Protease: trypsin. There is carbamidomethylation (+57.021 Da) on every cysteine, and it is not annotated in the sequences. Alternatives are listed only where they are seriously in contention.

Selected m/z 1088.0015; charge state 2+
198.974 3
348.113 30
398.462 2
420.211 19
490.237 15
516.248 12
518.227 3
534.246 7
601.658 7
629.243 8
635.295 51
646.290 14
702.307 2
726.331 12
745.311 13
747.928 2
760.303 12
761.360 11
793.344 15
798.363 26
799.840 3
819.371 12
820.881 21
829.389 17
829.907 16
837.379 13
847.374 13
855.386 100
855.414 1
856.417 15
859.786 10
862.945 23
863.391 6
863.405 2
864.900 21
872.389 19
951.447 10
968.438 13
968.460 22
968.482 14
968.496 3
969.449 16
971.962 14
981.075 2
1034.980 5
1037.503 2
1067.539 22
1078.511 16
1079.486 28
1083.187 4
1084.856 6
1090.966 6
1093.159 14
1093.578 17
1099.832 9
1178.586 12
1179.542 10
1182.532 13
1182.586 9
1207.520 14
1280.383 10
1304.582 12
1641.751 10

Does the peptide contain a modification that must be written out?
No.

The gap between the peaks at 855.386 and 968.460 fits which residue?
The residue mass of leucine or isoleucine (L/I) is 113.084, which matches the gap of 113.074.

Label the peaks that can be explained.
420.211 [y4], 534.246 [y5 +N], 635.295 [y6 +T], 798.363 [y7 +Y], 855.386 [y8 +G], 968.460 [y9 +L], 1067.539 [y10 +V], 829.389 [y15^2], 971.962 [y18^2 +DGI], 518.227 [b5], 646.290 [b6 +Q], 847.374 [b8 +NS], 1207.520 [b11 +FNV], 1641.751 [b15], 516.248 [y5-H2O], 837.379 [y8-H2O], 951.447 [y9-NH3], 820.881 [y15-NH3^2], 819.371 [a8], 1179.542 [a11], 1079.486 [precursor-NH3^2]

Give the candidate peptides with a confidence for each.
TMDGIQNSFNVLGYTNSEGK (99%)

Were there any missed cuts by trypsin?
Zero.

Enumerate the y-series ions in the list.
y4, y5, y6, y7, y8, y9, y10, y15 and y18.